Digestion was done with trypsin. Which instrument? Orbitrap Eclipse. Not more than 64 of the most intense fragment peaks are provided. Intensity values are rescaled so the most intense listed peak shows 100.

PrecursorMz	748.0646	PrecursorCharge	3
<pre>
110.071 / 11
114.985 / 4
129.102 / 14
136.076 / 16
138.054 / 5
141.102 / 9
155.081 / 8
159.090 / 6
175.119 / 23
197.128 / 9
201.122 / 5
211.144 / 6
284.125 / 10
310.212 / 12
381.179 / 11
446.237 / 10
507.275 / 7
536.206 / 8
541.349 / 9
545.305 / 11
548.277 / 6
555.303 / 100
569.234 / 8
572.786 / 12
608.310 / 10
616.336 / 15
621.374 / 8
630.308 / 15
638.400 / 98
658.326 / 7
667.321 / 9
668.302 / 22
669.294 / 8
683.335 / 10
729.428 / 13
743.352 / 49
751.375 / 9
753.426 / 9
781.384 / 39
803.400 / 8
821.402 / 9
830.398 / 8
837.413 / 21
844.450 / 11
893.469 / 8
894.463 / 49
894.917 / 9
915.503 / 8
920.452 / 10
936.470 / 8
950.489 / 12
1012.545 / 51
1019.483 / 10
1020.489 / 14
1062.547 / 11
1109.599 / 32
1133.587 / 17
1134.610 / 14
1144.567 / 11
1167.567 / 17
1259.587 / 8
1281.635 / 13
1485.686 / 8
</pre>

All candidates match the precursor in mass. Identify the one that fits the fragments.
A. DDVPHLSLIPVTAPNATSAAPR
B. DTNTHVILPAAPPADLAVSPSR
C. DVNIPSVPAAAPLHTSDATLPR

DTNTHVILPAAPPADLAVSPSR, listed as B. b and y ions matched: 2 for A, 16 for B and 2 for C.

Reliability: near certain
Annotated peaks:
110.071 → imm. H
175.119 → y1
211.144 → internal LP
284.125 → internal PAD
381.179 → internal PPAD
446.237 → y4
545.305 → y5
555.303 → y11++
569.234 → b5
616.336 → y6
668.302 → b6
729.428 → y7
781.384 → b7
844.450 → y8
894.463 → b8
915.503 → y9
1012.545 → y10
1062.547 → b10
1109.599 → y11
1133.587 → b11